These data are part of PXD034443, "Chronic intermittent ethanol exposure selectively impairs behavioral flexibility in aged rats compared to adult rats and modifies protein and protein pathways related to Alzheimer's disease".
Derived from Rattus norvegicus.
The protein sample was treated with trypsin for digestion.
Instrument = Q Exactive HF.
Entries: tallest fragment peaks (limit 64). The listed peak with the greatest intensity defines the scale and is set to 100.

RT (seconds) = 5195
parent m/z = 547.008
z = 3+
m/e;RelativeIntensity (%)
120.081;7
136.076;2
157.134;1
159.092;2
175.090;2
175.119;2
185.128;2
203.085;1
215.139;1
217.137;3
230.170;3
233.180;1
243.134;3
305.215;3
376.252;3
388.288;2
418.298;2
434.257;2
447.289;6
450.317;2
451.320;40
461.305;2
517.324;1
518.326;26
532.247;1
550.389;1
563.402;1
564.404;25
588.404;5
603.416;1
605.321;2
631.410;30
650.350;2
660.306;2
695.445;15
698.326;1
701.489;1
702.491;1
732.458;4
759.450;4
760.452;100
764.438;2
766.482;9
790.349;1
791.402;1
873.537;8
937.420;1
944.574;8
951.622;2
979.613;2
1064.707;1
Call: (tmtpro)-AAALEIAMIK(tmtpro) (prob. 99%)
Modified residues: a TMTpro tag on the N-terminus and a TMTpro tag on K10
Formula: C62[13C]14H133N13[15N]4O19S
Share of listed intensity explained: 82%
Measured neutral mass: 1638.002 Da
Order taken from the database: none
Matched peaks: y1+ 451.320; y2+ 564.404; y3+ 695.445; y4+ 766.482; b1+ 376.252; b2+ 447.289; b3+ 518.326; b4+ 631.410; b5+ 760.452; b6+ 873.537; b7+ 944.574; a4+ 603.416; a5+ 732.458; internal AL-CO 157.134; internal AM-CO 175.090; internal AL 185.128; internal AM 203.085; internal LE-CO 215.139; internal LE 243.134; tag ion 305.215